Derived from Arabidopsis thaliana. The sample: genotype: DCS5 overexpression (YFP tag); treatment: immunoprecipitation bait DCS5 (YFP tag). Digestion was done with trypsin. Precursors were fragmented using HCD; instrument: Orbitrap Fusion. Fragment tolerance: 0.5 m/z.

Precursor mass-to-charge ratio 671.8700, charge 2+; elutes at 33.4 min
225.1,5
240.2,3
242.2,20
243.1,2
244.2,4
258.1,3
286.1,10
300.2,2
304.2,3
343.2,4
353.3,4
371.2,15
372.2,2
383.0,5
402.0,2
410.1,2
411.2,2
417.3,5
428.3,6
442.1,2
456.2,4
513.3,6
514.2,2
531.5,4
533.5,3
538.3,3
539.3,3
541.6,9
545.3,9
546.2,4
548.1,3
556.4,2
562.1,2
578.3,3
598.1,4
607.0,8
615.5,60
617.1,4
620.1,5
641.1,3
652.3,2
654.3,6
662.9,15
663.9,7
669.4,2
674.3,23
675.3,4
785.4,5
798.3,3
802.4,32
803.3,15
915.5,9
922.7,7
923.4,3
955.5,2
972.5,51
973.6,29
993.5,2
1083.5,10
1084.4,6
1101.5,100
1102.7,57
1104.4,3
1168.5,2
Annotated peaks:
225.1 b2-NH3
242.2 b2
286.1 y2-H2O
304.2 y2
343.2 a3
353.3 b3-H2O
371.2 b3
372.2 b3 isotope
410.1 b4-H2O
411.2 b4-NH3
417.3 y3
428.3 b4
513.3 a5
545.3 y4
546.2 y4 isotope
615.5 y10++
652.3 b6-NH3
662.9 p-H2O++
669.4 b6
674.3 y5
675.3 y5 isotope
785.4 y6-NH3
802.4 y6
803.3 y6 isotope
915.5 y7
955.5 y8-NH3
972.5 y8
973.6 y8 isotope
1083.5 y9-H2O
1084.4 y9-H2O isotope
1101.5 y9
1102.7 y9 isotope
Proposed sequence: LKEGIQEQLER
Assignment confidence: almost certain
PTMs: none
Theoretical neutral mass: 1341.7252 Da
Error: +0.2 ppm
Matched intensity: 81%
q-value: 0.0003
Peptide ends: one end was not made by the enzyme